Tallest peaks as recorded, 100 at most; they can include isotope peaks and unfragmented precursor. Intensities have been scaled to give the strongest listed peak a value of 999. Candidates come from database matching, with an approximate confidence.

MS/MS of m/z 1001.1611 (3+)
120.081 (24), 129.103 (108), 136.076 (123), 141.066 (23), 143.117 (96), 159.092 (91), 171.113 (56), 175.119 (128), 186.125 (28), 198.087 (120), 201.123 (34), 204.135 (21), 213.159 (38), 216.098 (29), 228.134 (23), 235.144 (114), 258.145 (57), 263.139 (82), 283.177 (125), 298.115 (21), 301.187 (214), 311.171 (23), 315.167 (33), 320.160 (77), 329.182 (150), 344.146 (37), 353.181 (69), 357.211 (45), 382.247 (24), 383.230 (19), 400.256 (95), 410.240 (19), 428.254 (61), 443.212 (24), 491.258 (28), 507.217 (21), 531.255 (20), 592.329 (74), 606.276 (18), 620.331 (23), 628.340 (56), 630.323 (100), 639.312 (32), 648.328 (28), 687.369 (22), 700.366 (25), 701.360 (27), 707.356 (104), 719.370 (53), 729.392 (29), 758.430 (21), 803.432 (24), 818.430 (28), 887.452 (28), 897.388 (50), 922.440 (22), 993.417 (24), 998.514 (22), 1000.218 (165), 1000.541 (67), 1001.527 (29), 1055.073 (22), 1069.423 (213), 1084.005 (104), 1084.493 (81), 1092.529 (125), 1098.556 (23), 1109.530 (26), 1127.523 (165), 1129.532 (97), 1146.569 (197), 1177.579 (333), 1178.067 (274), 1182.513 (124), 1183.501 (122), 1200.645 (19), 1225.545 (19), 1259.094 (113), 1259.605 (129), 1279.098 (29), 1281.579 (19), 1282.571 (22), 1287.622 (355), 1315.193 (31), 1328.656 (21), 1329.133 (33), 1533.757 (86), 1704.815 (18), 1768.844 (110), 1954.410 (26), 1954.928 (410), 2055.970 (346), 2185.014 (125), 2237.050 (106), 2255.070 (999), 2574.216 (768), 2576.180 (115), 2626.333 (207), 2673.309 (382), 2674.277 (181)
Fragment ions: 175.119 [y1] | 592.329 [y4] | 707.356 [y5] | 1127.523 [y9] | 1768.844 [y15] | 1954.928 [y17] | 2055.970 [y18] | 1092.529 [y19++] | 2255.070 [y20] | 1177.579 [y21++] | 1259.094 [y22++] | 2574.216 [y23] | 1287.622 [y23++] | 2673.309 [y24] | 216.098 [b3] | 329.182 [b4] | 428.254 [b5] | 648.328 [b7] | 818.430 [b9] | 1109.530 [y9-H2O] | 1225.545 [y10-NH3] | 1084.005 [y19-NH3++] | 2237.050 [y20-H2O] | 1279.098 [y23-NH3++] | 1328.656 [y24-NH3++] | 141.066 [b2-H2O] | 198.087 [b3-H2O] | 311.171 [b4-H2O] | 410.240 [b5-H2O] | 630.323 [b7-H2O] | 729.392 [b8-H2O] | 301.187 [a4] | 400.256 [a5] | 143.117 [int. GI-CO] | 171.113 [int. GI] | 201.123 [int. TV] | 213.159 [int. IV] | 228.134 [int. NI] | 235.144 [int. YV-CO] | 263.139 [int. YV] | 315.167 [int. TVN] | 320.160 [int. VGY] | 120.081 [imm F] | 136.076 [imm Y] | 1259.605 [y22++ iso1]
Candidates, best first:
1. GTGIVGYVAQTGETVNIVDAYADDRFNR (99%)
Modified residues: none | Molecular formula: C130H201N37O45 | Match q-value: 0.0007 | Protein match: Phosphodiesterase (Tb09.160.3590, Q38F46) | Taxon: Trypanosoma brucei | Order not fixed by the main ion series: G1-G3, G12-E13, T14-D19, A20-D23, R25-N27

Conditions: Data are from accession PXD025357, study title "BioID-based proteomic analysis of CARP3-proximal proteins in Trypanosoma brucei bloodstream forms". Organism of origin: Trypanosoma brucei. Sample conditions: material: cells; time: bloodstream form. Protease for the digest: trypsin. Instrument used: Q Exactive. Note that fragments of known charge are reported as if singly charged.